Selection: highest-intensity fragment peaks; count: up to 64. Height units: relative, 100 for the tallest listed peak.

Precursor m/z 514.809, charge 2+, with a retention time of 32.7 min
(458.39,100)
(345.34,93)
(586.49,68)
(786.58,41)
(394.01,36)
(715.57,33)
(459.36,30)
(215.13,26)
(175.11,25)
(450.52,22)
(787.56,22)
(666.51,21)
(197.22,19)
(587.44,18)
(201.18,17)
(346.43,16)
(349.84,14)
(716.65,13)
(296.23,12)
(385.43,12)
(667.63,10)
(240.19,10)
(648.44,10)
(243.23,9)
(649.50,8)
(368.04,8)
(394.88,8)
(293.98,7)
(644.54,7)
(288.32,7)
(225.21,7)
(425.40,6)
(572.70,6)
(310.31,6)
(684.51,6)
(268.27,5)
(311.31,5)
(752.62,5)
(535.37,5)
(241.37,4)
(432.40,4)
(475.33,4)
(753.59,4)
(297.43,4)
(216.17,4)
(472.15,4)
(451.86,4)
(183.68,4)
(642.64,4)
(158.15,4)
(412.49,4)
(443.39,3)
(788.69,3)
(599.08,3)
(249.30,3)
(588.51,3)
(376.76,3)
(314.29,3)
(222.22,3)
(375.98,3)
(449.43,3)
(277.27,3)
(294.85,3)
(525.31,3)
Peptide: EIAEKLGLR
ID confidence: secure
Runners-up: none in contention
Chemical formula: C45H81N13O14 | Monoisotopic mass: 1027.6026 Da | Explained intensity: 71% | Bonds covered: 8 of 8 | Measured neutral mass: 1027.603 Da
Peak identities: 175.11 y(1); 288.32 y(2); 345.34 y(3); 458.39 y(4); 586.49 y(5); 715.57 y(6); 786.58 y(7); 394.01 y(7)(2+); 450.52 y(8)(2+); 243.23 b(2); 314.29 b(3); 443.39 b(4); 684.51 b(6); 158.15 y(1)-NH3; 225.21 b(2)-H2O; 296.23 b(3)-H2O; 666.51 b(6)-H2O; 215.13 a(2); 459.36 y(4) iso1; 587.44 y(5) iso1; 667.63 b(6)-H2O iso1; 716.65 y(6) iso1; 787.56 y(7) iso1

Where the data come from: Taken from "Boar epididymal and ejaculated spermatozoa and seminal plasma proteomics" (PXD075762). The sample under study is from Sus scrofa domesticus. Sample details: strain: Pietrain; material: epididymal spermatozoa; health: mature fertile; fraction: gel band 18; extract: SDS extraction, SDS-PAGE in-gel tryptic digest. Protease for the digest: trypsin. The mass spectrometer used was LTQ Orbitrap Velos, with CID as the fragmentation method. Low-resolution MS/MS; allow 0.5 m/z on fragment masses.